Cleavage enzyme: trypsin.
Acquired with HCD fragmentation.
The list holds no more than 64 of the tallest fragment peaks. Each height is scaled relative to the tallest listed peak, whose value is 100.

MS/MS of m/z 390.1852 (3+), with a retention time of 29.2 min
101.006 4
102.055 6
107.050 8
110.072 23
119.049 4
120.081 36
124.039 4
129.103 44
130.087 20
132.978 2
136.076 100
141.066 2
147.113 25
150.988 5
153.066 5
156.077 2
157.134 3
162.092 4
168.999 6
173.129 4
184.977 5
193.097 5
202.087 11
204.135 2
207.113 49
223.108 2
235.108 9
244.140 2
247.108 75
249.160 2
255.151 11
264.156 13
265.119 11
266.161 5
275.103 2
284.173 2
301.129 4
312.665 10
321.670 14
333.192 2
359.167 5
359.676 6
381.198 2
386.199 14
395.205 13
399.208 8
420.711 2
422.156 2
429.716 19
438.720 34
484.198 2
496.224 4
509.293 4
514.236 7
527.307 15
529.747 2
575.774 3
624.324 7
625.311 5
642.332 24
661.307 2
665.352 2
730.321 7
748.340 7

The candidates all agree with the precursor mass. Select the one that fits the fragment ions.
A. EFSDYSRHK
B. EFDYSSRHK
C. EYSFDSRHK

EYSFDSRHK, listed as C.

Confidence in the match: near certain, 99%
Matched peaks: 136.076 imm(Y) | 207.113 internal-SF-CO | 129.103 y1-H2O | 120.081 imm(F) | 438.720 y7^2 | 147.113 y1 | 642.332 y5 | 110.072 imm(H) | 130.087 y1-NH3 | 429.716 y7-H2O^2 | 527.307 y4 | 321.670 y5^2 | 386.199 y6-H2O^2 | 264.156 y4^2 | 395.205 y6^2 | 265.119 a2 | 255.151 y4-H2O^2 | 312.665 y5-H2O^2 | 235.108 internal-SF | 624.324 y5-H2O | 102.055 a1 | 266.161 y2-H2O | 625.311 y5-NH3 | 359.167 internal-DSR | 496.224 internal-DSRH | 509.293 y4-H2O | 244.140 internal-SR | 284.173 y2 | 275.103 b2-H2O | 381.198 internal-SRH